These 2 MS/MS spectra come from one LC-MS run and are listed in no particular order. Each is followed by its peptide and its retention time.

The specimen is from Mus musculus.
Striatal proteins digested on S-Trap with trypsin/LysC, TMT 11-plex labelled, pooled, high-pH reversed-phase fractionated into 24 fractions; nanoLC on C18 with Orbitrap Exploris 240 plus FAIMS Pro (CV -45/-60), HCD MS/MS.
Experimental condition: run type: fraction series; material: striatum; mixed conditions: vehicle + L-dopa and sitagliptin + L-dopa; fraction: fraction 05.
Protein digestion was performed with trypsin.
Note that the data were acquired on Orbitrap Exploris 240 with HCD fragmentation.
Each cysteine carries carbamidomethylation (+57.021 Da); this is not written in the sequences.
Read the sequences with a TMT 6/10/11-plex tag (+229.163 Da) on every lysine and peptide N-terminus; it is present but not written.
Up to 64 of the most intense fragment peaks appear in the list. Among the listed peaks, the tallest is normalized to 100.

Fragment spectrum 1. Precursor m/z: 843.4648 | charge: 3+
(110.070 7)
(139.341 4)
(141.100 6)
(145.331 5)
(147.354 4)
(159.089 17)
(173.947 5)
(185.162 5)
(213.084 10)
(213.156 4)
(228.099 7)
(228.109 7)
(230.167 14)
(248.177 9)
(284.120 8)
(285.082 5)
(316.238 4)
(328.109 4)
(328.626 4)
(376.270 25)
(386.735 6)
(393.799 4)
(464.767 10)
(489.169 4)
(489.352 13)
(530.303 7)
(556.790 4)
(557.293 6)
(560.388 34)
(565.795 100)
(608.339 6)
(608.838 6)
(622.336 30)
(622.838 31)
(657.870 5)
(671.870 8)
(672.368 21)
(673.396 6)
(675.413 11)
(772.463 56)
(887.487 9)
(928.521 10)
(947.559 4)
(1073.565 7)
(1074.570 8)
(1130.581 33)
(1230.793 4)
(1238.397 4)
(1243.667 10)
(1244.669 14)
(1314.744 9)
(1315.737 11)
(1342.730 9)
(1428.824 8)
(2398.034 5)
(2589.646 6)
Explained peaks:
  376.27 y1
  489.35 y2
  560.39 y3
  675.41 y4
  772.46 y5
  386.74 y5++
  887.49 y6
  1073.57 y7
  928.52 b7
  464.77 b7++
  1130.58 b9
  565.80 b9++
  1243.67 b10
  622.34 b10++
  1342.73 b11
  671.87 b11++
  556.79 b9-H2O++
  1314.74 a11
  185.16 LV-CO internal
  213.08 DP internal
  213.16 LV internal
  284.12 PDA internal
  328.11 DPD internal
  159.09 imm(W)
  230.17 intact tag
  622.84 b10++ isotope
  1074.57 y7 isotope
  1244.67 b10 isotope
  1315.74 a11 isotope
Peptide: RIAVGSDSDLVIWDPDALK
Confidence in the match: 99%
Recorded at 92.4 min

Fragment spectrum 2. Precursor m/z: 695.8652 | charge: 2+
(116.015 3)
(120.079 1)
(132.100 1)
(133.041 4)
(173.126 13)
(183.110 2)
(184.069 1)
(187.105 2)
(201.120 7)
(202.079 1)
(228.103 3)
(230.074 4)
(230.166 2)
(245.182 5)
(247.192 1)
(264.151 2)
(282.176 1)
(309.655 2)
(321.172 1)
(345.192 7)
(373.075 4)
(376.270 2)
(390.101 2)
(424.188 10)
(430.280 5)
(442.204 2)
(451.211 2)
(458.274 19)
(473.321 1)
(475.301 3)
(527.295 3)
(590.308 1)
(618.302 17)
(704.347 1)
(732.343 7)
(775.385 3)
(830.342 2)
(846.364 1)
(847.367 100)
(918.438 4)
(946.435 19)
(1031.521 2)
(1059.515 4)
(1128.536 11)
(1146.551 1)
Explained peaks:
  132.10 y1
  245.18 y2
  345.19 b1
  458.27 b2
  618.30 b3
  732.34 b4
  847.37 b5
  946.44 b6
  1059.52 b7
  1146.55 b8
  830.34 b5-NH3
  1128.54 b8-H2O
  430.28 a2
  590.31 a3
  704.35 a4
  918.44 a6
  1031.52 a7
  173.13 LS-CO internal
  183.11 LS-H2O internal
  201.12 LS internal
  202.08 ND-CO internal
  230.07 ND internal
  390.10 CND internal
  133.04 imm(C(cam))
  230.17 intact tag
Peptide: DICNDVLSLL
Confidence in the match: 99%
Recorded at 121.4 min